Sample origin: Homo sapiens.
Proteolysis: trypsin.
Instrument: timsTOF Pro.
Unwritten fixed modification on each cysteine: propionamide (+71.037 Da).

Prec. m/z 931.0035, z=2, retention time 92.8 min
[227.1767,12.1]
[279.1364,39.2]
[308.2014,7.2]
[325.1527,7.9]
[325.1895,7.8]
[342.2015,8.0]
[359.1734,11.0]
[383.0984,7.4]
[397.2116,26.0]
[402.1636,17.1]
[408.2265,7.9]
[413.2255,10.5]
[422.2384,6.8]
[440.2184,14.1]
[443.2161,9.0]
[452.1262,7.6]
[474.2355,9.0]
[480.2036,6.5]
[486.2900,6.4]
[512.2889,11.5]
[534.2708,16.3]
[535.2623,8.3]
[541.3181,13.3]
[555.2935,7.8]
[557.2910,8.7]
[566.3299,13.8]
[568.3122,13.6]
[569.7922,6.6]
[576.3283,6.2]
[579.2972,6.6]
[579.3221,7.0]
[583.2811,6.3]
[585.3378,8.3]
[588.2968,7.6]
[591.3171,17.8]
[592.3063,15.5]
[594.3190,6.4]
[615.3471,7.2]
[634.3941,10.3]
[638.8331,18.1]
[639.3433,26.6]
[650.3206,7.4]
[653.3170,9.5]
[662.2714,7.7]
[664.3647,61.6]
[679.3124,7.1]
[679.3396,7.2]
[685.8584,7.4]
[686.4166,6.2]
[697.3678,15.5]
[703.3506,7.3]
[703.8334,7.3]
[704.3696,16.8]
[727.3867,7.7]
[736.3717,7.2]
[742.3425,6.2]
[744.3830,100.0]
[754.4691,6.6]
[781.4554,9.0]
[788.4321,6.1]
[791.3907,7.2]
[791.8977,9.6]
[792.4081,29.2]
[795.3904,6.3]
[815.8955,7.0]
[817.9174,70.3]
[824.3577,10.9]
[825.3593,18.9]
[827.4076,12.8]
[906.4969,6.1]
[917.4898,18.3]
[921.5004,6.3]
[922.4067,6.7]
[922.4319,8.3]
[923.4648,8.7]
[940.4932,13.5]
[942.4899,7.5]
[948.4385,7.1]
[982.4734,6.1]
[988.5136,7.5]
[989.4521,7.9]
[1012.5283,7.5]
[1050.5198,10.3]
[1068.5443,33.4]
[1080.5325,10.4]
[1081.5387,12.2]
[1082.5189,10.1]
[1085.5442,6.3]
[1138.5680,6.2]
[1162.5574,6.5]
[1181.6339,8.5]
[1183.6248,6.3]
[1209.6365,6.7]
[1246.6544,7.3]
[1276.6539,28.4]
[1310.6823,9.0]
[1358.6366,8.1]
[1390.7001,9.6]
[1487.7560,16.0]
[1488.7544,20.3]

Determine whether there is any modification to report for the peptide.
No, nothing to report.

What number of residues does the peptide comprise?
Its length is 16 residues.

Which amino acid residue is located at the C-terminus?
K = lysine.

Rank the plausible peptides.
{"LIFPNPVCLEPGISYK": "99%"}

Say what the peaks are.
b(2): 227.1767
internal FPN: 359.1734
y(3): 397.2116
internal PNPV: 408.2265
b(5)-NH3: 568.3122
b(5): 585.3378
y(11)++: 638.8331
y(6): 664.3647
y(13)++: 744.3830
b(7): 781.4554
y(14)++: 817.9174
y(8): 906.4969
y(9): 1080.5325
y(9) M+1: 1081.5387
y(11): 1276.6539
y(12): 1390.7001
y(13): 1487.7560
y(13) M+1: 1488.7544

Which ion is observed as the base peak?
m/z 744.3830 is assigned as y(13)++, that is, the last 13 residues (PNPVCLEPGISYK), charge 2+.